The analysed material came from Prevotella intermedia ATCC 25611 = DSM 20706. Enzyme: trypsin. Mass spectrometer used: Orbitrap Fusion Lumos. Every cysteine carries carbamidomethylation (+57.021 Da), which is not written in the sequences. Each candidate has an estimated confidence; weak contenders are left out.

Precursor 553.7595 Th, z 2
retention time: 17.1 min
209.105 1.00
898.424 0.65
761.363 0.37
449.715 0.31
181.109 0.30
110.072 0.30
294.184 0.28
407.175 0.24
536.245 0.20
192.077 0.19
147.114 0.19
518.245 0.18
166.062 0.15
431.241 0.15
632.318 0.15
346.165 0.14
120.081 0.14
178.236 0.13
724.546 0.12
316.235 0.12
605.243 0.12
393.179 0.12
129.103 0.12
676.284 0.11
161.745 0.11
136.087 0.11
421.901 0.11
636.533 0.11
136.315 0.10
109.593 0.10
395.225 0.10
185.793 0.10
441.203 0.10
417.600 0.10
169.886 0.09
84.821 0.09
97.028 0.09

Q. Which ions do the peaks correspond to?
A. y1+ +K = 147.114, y2+ +F = 294.184, y3+ +H = 431.241, y5+ +SN = 632.318, y6+ +E = 761.363, y7+ +H = 898.424, y7++ = 449.715, y8++ +H = 518.245, b2+ +AH = 209.105, b3+ +H = 346.165, b6+ +ESN = 676.284, b7++ +H = 407.175, y1-H2O+ = 129.103, y7-NH3++ = 441.203, a2+ = 181.109, H immonium = 110.072, F immonium = 120.081

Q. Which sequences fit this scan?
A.
- AHHESNHFK (confidence 99%)

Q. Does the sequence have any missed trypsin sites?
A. None present.

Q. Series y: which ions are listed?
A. y1, y2, y3, y5, y6, y7 and y8.